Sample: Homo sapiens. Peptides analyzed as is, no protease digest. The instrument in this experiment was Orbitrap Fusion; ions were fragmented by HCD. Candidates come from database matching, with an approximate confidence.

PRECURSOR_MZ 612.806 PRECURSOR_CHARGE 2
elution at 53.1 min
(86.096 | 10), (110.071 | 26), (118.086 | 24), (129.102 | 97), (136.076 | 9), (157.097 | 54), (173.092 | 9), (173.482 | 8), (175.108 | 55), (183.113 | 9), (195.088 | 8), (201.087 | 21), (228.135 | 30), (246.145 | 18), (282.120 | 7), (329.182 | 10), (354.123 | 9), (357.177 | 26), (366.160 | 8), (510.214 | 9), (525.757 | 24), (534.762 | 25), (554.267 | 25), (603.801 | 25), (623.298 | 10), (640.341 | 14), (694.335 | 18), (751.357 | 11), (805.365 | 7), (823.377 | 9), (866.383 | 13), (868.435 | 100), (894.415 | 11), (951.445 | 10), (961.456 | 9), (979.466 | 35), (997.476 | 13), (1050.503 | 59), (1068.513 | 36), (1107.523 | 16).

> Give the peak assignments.
118.09 y(1); 175.11 y(2); 246.15 y(3); 640.34 y(7); 868.44 y(9); 997.48 y(10); 1068.51 y(11); 534.76 y(11)^2; 157.10 b(2); 228.14 b(3); 357.18 b(4); 866.38 b(9); 979.47 b(10); 1050.50 b(11); 525.76 b(11)^2; 1107.52 b(12); 554.27 b(12)^2; 961.46 b(10)-H2O; 129.10 a(2); 329.18 a(4); 603.80 precursor-H2O^2; 173.09 int. AE-CO; 195.09 int. HG; 201.09 int. AE; 282.12 int. HGS; 366.16 int. PMH; 510.21 int. PMHGS; 623.30 int. PMHGSL; 86.10 immonium L/I; 110.07 immonium H

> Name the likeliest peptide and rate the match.
1) GVAEPMHGSLAGV	99%

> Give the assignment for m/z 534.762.
m/z 534.762 = y(11)^2; the last 11 residues (AEPMHGSLAGV), charge 2+.